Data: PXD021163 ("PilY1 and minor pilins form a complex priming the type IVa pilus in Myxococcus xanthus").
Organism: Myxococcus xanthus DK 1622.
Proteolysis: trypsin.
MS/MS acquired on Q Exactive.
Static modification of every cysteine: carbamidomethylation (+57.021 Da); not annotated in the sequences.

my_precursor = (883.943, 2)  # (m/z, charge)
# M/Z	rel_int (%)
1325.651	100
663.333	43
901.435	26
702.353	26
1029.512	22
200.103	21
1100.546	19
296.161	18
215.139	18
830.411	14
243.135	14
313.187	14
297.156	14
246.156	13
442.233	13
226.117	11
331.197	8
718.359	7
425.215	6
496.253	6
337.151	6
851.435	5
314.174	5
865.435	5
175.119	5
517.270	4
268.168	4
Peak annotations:
mz,ion
175.119,y1+ +R
246.156,y2+ +A
517.270,y5+ +AAE
702.353,y7+ +GQ
830.411,y8+ +Q
901.435,y9+ +A
1029.512,y10+ +Q
1100.546,y11+ +A
1325.651,y13+ +PQ
663.333,y13++
243.135,b2+ +EL
314.174,b3+ +A
442.233,b4+ +Q
718.359,y14-H2O++
296.161,b3-H2O+
215.139,a2+
200.103,internal AQ
226.117,internal QP
297.156,internal AQP
313.187,internal LAQ
425.215,internal AQPQ
496.253,internal PQAQA
Proposed peptides:
1. ELAQPQAQAQGQAAEAR | 0.99
Modifications: none
Calculated monoisotopic mass: 1765.8707 Da
Backbone bonds with an ion: 11 of 16
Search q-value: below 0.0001
Protein match: Flagellar hook-length control protein-like C-terminal domain-containing protein (MXAN_2444, Q1D9K9)
Position in protein: 95-111
Taxon: Myxococcus xanthus